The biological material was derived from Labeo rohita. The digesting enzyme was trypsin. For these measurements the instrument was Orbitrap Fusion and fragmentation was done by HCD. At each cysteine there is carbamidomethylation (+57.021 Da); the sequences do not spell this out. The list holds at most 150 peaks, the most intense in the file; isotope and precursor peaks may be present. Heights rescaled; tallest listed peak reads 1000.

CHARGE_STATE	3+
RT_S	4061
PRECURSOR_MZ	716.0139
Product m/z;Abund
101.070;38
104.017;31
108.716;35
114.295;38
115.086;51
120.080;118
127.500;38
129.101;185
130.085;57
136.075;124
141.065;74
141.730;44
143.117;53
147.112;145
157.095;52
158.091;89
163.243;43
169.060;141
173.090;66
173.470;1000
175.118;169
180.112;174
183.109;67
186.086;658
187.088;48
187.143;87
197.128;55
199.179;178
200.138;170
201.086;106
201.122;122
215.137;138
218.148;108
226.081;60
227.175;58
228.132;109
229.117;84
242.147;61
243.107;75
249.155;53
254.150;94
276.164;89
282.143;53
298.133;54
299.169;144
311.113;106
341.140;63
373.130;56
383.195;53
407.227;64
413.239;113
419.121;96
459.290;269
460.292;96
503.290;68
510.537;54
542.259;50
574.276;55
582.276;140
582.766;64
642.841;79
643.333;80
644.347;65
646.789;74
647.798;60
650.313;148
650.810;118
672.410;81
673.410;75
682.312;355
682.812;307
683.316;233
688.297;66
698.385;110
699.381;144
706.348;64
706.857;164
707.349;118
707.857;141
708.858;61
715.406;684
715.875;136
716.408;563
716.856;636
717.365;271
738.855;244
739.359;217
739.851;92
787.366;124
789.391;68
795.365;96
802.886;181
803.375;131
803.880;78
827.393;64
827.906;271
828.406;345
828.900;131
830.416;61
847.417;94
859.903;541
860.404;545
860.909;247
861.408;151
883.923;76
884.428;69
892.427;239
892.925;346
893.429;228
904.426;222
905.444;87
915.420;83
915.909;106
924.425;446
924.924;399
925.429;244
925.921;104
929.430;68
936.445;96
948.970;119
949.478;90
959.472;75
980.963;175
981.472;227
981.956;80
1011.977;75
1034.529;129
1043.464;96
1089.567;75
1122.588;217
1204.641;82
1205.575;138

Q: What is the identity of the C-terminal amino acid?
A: R, that is, arginine.

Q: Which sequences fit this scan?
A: {"ANLENQIAEAEERGEM(ox)AVR": 0.99}

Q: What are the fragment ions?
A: imm. Q at 101.070; a2 at 158.091; b2-17 at 169.060; y1 at 175.118; b2 at 186.086; b2 iso1 at 187.088; b3-17 at 282.143; b3 at 299.169; b5 at 542.259; y10^2 at 582.276; y11^2 at 646.789; y12-64^2 at 650.313; y12-64^2 iso1 at 650.810; y12^2 at 682.312; y12^2 iso1 at 682.812; y12^2 iso2 at 683.316; y13-64^2 at 706.857; y13^2 at 738.855; y13^2 iso1 at 739.359; y14^2 at 802.886; y15-64^2 at 827.906; y15-64^2 iso1 at 828.406; y15^2 at 859.903; y15^2 iso1 at 860.404; y15^2 iso2 at 860.909; y15^2 iso3 at 861.408; y16-64^2 at 892.427; y16-64^2 iso1 at 892.925; y16-64^2 iso2 at 893.429; y16-18^2 at 915.420; y16-17^2 at 915.909; y16^2 at 924.425; y16^2 iso1 at 924.924; y16^2 iso2 at 925.429; y17-64^2 at 948.970; y17-64^2 iso1 at 949.478; y17^2 at 980.963; y17^2 iso1 at 981.472

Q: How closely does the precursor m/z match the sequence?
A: The theoretical value, m/z 716.0113, yields a relative error of +3.6 ppm.